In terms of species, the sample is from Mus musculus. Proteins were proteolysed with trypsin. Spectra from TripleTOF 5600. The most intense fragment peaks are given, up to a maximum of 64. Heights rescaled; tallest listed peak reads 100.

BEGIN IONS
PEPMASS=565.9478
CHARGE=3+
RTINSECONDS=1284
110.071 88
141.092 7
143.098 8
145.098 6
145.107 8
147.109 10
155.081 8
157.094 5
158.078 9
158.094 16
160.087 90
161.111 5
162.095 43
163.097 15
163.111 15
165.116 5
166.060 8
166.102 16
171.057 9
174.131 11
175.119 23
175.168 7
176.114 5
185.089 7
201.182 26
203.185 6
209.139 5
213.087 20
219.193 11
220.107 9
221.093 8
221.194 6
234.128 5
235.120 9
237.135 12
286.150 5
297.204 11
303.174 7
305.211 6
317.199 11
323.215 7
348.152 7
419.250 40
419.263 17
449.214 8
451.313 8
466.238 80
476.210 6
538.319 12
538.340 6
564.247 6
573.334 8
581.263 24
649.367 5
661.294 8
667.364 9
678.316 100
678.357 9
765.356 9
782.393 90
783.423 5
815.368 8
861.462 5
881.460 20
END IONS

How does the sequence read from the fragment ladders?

The precursor ion at m/z 565.9478 carries charge 3+, so its neutral mass is 1694.822 Da.

Reading the y ions from the C-terminus, with water plus a proton (19.018) as the start:
y1 175.119: +156.101 = R
y? 303.174: +128.055 = a gap (could be Q, or A + G, in either order)
y? 466.238: +163.064 = Y
y? 581.263: +115.025 = D
y? 678.316: +97.053 = P
y? 815.368: +137.052 = H
What remains between the final y ion and the whole peptide (MH+)? 880.46 = a gap of unknown composition

We read the b series from the N-terminus, starting from a proton (1.007):
b1 419.250: +418.243 = N with the terminal +304.21
b3 667.364: +248.114 = a gap (could be F + T, in either order)
b4 782.393: +115.029 = D
b5 881.460: +99.067 = V

Reading, N- to C-terminus: (itraq8)-N<gap 248.114>DVHPDY<gap 128.055>R (unresolved stretches are given as masses).

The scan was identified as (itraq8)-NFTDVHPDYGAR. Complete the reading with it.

FT weighs 248.116, for the gap of 248.114.
GA weighs 128.059, for the gap of 128.055.
The whole peptide comes to 1694.832 Da, against 1694.822 measured.

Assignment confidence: 0.99
Fragment annotation:
678.316: y6
782.393: b4
110.071: Imm-H
466.238: y4
419.250: b1
581.263: y5
175.119: y1
213.087: PD internal
881.460: b5
538.319: a2
667.364: b3
661.294: y6-NH3
449.214: y4-NH3
815.368: y7
303.174: y3
185.089: PD-CO internal
305.211: cleaved tag
286.150: y3-NH3